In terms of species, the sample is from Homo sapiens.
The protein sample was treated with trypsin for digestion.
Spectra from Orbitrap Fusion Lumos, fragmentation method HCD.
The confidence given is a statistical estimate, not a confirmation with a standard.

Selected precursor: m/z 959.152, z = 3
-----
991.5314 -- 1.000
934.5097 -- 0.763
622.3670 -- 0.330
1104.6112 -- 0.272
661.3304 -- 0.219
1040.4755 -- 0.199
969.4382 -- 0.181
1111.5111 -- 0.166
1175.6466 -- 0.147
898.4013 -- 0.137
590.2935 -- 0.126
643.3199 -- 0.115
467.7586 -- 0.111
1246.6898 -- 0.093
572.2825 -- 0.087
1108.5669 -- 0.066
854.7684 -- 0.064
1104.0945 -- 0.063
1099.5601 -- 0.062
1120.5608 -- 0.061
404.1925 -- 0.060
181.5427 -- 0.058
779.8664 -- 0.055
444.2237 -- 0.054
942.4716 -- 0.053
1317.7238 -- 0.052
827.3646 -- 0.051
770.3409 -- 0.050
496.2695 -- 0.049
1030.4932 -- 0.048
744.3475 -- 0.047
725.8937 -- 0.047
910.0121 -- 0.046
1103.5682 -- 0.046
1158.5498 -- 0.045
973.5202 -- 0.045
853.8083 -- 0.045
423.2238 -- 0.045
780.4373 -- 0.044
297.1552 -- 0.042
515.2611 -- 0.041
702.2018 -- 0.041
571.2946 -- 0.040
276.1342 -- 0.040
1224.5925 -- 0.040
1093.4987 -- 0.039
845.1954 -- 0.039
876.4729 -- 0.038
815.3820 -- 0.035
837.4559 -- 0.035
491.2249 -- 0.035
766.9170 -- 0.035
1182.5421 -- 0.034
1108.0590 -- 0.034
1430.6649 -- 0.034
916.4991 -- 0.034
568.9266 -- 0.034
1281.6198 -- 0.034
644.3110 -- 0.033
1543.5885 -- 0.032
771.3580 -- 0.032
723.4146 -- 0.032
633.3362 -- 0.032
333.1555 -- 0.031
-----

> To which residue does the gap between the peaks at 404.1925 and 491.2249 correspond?
A residue mass of 87.0320, that of serine (S), matches the observed gap of 87.0324.

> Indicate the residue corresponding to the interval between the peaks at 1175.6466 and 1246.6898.
The residue matching the gap of 71.0432 is alanine (A), residue mass 71.0371.

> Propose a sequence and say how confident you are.
AGFQSVAPSGGAGASGGAGAAAALGPGGTPGPPVR - 0.99

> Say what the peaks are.
276.1342 (b3) | 333.1555 (internal GFQ) | 404.1925 (b4) | 467.7586 (y10++) | 491.2249 (b5) | 496.2695 (y11++) | 572.2825 (b6-H2O) | 590.2935 (b6) | 622.3670 (y6) | 633.3362 (a7) | 643.3199 (b7-H2O) | 661.3304 (b7) | 723.4146 (y7) | 780.4373 (y8) | 837.4559 (y9) | 916.4991 (y10-H2O) | 934.5097 (y10) | 973.5202 (y11-H2O) | 991.5314 (y11) | 1030.4932 (b12) | 1099.5601 (y28-NH3++) | 1104.6112 (y12) | 1108.0590 (y28++) | 1108.5669 (y28++ iso1) | 1158.5498 (b14) | 1175.6466 (y13) | 1246.6898 (y14) | 1317.7238 (y15) | 1430.6649 (b18)